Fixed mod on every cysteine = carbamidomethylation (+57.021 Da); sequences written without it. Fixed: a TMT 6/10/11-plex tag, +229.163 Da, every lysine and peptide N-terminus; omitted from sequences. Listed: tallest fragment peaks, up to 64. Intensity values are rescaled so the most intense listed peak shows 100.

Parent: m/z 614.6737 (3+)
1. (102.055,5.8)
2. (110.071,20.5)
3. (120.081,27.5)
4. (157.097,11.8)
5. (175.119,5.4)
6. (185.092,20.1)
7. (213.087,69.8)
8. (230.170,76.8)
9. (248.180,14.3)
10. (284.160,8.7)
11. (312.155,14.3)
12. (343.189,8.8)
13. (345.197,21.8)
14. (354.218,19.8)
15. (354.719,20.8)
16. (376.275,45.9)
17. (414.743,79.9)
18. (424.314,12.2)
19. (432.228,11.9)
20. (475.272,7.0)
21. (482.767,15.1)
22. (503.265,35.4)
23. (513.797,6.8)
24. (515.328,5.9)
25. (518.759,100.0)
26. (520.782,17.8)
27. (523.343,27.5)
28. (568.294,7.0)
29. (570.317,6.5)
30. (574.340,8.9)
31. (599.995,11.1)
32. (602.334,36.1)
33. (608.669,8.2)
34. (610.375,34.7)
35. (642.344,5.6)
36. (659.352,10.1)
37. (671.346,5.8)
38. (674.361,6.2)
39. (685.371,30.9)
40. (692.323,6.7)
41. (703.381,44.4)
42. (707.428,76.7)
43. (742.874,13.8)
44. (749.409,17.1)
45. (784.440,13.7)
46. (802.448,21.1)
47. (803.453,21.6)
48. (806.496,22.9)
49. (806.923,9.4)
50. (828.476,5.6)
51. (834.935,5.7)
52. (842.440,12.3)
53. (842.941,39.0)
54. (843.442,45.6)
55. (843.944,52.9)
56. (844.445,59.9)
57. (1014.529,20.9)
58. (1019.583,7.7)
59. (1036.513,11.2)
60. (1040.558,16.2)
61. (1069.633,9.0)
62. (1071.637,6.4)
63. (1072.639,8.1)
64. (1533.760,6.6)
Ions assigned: 376.275: y1; 523.343: y2; 610.375: y3; 707.428: y4; 354.218: y4^2+; 806.496: y5; 1040.558: y7; 520.782: y7^2+; 570.317: y8^2+; 749.409: y12^2+; 345.197: b1; 432.228: b2; 503.265: b3; 602.334: b4; 703.381: b5; 802.448: b6; 1036.513: b8; 685.371: b5-H2O; 784.440: b6-H2O; 475.272: a3; 574.340: a4; 608.669: precursor-H2O^3+; 284.160: int. VPS; 120.081: Imm-F; 230.170: whole tag; 803.453: b6 isotope
Candidates:
  DSAVTVPDVPSFK and a sodium ion in place of a proton (+21.982 Da), position not fixed by the fragments (90%)
From protein: Hemocyanin subunit 6 (K4EJG5); Protein positions: 560-572; Neutral mass: 1840.999 Da

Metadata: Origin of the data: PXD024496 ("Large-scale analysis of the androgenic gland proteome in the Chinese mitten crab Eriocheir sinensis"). The sample under study is from Eriocheir sinensis. The enzyme used for digestion was trypsin. Fragmentation: HCD; instrument: Q Exactive HF.